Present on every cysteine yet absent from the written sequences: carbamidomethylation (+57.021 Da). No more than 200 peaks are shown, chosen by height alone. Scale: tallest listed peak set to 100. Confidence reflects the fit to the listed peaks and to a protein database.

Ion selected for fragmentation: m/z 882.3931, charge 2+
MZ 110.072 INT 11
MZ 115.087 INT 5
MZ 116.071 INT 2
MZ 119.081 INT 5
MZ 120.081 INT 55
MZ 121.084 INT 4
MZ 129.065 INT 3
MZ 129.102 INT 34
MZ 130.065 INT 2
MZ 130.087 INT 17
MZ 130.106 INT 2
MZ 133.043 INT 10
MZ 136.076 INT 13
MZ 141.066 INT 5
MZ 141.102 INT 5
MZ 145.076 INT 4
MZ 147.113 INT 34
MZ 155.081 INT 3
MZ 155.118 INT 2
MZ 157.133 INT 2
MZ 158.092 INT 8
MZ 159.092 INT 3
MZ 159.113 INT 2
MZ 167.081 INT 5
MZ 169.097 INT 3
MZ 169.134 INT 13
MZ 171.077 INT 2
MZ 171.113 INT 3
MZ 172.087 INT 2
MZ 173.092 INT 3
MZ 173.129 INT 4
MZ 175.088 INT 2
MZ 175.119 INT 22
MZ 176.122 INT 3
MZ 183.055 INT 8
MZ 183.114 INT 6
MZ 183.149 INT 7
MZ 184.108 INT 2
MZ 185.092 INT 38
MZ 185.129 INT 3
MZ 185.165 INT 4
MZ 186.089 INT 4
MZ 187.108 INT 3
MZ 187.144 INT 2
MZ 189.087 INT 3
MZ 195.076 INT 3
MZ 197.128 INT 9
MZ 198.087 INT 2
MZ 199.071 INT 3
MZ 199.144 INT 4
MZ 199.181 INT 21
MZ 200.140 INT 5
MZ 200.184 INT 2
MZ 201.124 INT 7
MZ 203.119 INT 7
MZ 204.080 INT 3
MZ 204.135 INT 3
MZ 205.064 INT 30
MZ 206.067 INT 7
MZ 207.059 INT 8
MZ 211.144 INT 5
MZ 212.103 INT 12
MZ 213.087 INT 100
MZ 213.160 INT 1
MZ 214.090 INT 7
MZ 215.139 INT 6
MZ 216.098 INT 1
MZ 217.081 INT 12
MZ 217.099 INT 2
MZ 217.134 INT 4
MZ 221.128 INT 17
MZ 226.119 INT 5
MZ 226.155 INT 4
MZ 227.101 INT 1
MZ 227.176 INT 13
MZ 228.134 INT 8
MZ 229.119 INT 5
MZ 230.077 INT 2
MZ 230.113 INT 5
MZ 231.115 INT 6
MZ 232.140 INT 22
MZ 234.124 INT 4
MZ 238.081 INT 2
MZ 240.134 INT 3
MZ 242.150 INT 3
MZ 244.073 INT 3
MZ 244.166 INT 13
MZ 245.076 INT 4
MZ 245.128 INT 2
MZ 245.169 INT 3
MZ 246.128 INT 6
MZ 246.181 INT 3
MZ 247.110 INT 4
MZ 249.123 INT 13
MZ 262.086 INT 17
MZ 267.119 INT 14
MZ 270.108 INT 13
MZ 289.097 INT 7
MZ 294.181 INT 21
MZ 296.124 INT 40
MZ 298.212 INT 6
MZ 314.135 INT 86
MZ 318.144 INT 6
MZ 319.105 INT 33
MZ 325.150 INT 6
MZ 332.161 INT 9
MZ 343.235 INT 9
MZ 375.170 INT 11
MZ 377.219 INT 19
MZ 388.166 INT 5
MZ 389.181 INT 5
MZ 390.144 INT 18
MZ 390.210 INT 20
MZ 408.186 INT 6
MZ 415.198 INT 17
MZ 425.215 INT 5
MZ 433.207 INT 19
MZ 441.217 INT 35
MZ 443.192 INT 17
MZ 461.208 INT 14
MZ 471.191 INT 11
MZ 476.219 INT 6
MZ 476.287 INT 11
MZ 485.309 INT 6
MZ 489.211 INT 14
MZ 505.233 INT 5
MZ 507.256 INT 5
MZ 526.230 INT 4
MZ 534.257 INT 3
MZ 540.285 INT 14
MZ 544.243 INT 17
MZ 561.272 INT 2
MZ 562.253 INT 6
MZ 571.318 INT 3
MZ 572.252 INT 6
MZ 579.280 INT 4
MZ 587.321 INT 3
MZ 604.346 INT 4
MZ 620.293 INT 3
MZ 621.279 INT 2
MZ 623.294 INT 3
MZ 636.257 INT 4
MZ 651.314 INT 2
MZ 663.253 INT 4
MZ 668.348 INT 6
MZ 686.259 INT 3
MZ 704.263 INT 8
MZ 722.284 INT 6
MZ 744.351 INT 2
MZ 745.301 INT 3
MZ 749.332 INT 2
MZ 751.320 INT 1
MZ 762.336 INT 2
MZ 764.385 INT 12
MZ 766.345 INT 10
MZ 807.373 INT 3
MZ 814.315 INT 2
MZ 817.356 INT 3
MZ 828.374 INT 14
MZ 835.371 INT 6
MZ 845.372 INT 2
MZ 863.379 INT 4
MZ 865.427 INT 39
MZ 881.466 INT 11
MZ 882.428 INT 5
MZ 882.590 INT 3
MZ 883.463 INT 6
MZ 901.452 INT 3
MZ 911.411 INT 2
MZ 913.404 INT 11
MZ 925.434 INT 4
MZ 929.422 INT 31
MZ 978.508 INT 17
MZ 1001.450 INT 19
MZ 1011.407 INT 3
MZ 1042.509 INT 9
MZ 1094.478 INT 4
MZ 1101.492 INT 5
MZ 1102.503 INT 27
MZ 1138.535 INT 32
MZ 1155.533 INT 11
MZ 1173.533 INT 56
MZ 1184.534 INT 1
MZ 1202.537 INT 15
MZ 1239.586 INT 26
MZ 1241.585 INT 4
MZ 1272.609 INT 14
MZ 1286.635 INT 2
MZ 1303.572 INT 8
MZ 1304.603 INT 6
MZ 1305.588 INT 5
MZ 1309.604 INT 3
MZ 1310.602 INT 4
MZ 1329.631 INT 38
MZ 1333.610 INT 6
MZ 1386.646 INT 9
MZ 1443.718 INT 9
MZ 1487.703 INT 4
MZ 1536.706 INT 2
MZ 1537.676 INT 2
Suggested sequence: PDTFTCITCQVM[+15.9949]FK [0.99]
Mods: oxidation on M12
Error: -0.7 ppm
Explained intensity: 46%
Explained peaks:
m/z 120.081: immonium F
m/z 121.084: immonium F isotope
m/z 129.102: y1-H2O
m/z 130.087: y1-NH3
m/z 130.106: y1-H2O isotope
m/z 133.043: immonium C(cam)
m/z 147.113: y1
m/z 185.092: a2
m/z 195.076: b2-H2O
m/z 213.087: b2
m/z 214.090: b2 isotope
m/z 294.181: y2
m/z 296.124: b3-H2O
m/z 314.135: b3
m/z 375.170: int(TCI)
m/z 377.219: y3-CH4SO
m/z 388.166: int(CQV)
m/z 390.144: int(TCQ)
m/z 433.207: a4
m/z 441.217: y3
m/z 443.192: b4-H2O
m/z 461.208: b4
m/z 476.219: int(TCIT)
m/z 476.287: y4-CH4SO
m/z 489.211: int(TCQV)
m/z 534.257: a5
m/z 540.285: y4
m/z 544.243: b5-H2O
m/z 562.253: b5
m/z 604.346: y5-CH4SO
m/z 651.314: y5-NH3
m/z 668.348: y5
m/z 722.284: b6
m/z 807.373: a7
m/z 817.356: b7-H2O
m/z 828.374: y6
m/z 835.371: b7
m/z 865.427: y7-CH4SO
m/z 911.411: y7-H2O
m/z 929.422: y7
m/z 978.508: y8-CH4SO
m/z 1042.509: y8
m/z 1138.535: y9-CH4SO
m/z 1184.534: y9-H2O
m/z 1202.537: y9
m/z 1239.586: y10-CH4SO
m/z 1386.646: y11-CH4SO
m/z 1487.703: y12-CH4SO

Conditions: The study's record names Spodoptera frugiperda and Trichoplusia ni. The sample: strain: Sf21; material: cells; extract: tryptic peptides, high pH reversed-phase prefractionated; method: MaxQuant Andromeda peak list, HCD FTMS. Proteins were proteolysed with trypsin. Charge deconvolution was applied to those fragments whose charge was readable.